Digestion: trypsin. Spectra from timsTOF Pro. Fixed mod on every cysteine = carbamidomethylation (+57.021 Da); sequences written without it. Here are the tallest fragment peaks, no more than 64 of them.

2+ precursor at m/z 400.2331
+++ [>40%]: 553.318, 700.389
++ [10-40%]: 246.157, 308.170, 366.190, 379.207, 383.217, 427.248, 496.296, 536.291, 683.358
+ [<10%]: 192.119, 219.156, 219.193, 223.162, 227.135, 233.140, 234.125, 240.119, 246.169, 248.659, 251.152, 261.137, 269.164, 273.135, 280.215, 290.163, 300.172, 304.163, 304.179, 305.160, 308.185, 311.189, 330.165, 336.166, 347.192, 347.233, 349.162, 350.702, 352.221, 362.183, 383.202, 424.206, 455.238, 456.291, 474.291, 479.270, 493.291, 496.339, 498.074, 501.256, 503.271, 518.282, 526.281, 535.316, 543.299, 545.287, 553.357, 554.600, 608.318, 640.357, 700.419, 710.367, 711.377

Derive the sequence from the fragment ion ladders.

The precursor at m/z 400.2331 with charge 2+ has a neutral mass of 798.452 Da.

y series | from C-terminus | start H2O + H+ (19.018):
y2 246.157: +227.139 = possibly A + R, or L/I + N, or Q + V
y3 383.217: +137.060 = H
y4 496.296: +113.079 = L/I
y5 553.318: +57.022 = G
y6 700.389: +147.071 = F
What is left from the last y ion to MH+: 99.07 = V

Reading, N- to C-terminus: VFGLH<227.139> (unresolved stretches are given as masses). L is written for L/I.

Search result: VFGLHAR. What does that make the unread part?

227.139 Da is AR, whose residues add up to 227.138.
Its calculated mass is 798.450 Da, and the precursor gives 798.452.

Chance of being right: 95%
Fragment matches:
246.157: y2+
251.152: internal LH
304.163: b3+
308.170: internal GLH
350.702: y6++
366.190: y3-NH3+
379.207: internal GLHA
383.217: y3+
455.238: internal FGLH
479.270: y4-NH3+
496.296: y4+
536.291: b5-H2O+
553.318: y5+
683.358: y6-NH3+
700.389: y6+